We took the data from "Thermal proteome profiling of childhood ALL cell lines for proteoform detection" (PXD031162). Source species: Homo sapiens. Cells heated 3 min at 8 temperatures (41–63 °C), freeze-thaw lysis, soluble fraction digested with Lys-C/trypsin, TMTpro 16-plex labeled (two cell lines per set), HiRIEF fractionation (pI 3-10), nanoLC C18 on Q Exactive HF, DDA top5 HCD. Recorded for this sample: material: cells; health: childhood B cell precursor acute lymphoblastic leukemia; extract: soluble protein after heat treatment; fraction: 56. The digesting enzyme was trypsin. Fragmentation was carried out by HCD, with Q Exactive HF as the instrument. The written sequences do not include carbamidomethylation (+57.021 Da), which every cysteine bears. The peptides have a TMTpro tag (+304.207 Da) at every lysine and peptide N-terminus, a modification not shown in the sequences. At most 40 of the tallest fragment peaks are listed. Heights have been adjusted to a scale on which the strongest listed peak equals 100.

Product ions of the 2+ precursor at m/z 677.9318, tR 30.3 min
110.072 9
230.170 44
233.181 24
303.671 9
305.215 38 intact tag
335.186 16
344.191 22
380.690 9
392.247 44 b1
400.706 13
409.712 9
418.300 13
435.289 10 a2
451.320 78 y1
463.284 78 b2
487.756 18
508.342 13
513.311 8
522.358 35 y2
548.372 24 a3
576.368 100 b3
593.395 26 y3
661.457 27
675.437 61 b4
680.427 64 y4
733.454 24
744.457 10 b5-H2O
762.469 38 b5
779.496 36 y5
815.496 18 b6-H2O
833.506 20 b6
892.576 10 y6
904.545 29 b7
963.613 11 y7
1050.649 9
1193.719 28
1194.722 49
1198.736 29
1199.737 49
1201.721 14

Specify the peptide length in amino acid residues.
Residues: 8.

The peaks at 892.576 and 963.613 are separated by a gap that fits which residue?
The step is 71.037; alanine (A) has residue mass 71.037 and matches it.

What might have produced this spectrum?
SAIVSAAK 0.99

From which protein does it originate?
Cytosol aminopeptidase (LAP3, P28838), residues 314 to 321.

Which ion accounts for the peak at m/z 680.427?
The ion observed at m/z 680.427 is y4. It represents the last 4 residues (SAAK), charge 1+.